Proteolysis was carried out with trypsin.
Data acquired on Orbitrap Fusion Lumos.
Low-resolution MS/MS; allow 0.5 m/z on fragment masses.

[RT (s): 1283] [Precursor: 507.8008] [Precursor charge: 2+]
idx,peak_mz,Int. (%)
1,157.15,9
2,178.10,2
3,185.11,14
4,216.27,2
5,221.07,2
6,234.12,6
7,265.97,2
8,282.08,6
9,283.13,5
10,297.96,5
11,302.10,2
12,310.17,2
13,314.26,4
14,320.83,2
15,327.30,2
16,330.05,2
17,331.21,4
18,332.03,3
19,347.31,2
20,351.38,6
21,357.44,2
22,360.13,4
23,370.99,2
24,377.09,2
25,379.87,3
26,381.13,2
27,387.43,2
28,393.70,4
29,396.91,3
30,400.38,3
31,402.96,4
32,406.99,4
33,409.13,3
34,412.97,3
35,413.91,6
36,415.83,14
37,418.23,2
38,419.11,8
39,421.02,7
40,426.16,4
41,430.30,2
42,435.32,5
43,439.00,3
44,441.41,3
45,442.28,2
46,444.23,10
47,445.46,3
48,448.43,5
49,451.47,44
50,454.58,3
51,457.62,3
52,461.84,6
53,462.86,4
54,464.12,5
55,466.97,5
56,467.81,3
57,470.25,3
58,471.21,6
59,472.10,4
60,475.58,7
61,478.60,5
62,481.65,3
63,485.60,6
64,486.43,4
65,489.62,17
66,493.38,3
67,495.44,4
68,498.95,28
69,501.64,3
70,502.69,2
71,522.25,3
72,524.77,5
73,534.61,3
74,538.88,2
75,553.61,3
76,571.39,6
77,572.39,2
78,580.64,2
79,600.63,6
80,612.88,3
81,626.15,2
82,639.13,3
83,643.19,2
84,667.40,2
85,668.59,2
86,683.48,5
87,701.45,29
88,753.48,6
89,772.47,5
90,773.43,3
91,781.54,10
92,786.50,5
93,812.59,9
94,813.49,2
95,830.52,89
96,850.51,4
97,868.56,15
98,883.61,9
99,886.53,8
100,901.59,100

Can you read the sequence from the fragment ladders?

In neutral form, the 2+ precursor at m/z 507.8008 has a mass of 1013.587 Da.

y series from the C-terminal end, starting value H2O + H+ (19.018):
y2 234.12: +215.10 = a mass that would fit K/Q + S, or N + T
y3 347.31: +113.19 = L/I
y4 444.23: +96.92 = P
y6 701.45: +257.22 = a mass that would fit A + W, or C(+57.02) + P, or E + K/Q, or R + T
y7 830.52: +129.07 = E
y8 901.59: +71.07 = A
Intact peptide (MH+) less the final y ion: 113.00 = L/I

b series (read from the N-terminus; start 1.007, a proton):
b2 185.11: +184.10 = a mass that would fit A + L/I, or P + S
b3 314.26: +129.15 = E
b5 571.39: +257.13 = a mass that would fit A + W, or C(+57.02) + P, or E + K/Q, or R + T
b7 781.54: +210.15 = a mass that would fit L/I + P
b8 868.56: +87.02 = S
Subtract the last b ion from the whole peptide (MH+, less water): 128.02 = K/Q

Together the steps give LAE[257.13 Da]PLS(K/Q), with each open stretch written as its mass. Each L may be isoleucine.

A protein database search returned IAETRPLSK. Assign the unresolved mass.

Gap 257.13 -> TR (257.149)
The whole peptide comes to 1013.587 Da, against 1013.587 measured.

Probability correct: 0.99
Marked peaks: 901.59 (y8), 830.52 (y7), 451.47 (y8²⁺), 701.45 (y6), 498.95 (parent-H2O²⁺), 868.56 (b8), 185.11 (b2), 415.83 (y7²⁺), 444.23 (y4), 781.54 (b7), 812.59 (y7-H2O), 883.61 (y8-H2O), 157.15 (a2), 571.39 (b5), 234.12 (y2), 683.48 (y6-H2O), 314.26 (b3), 850.51 (b8-H2O), 572.39 (b5+i), 347.31 (y3)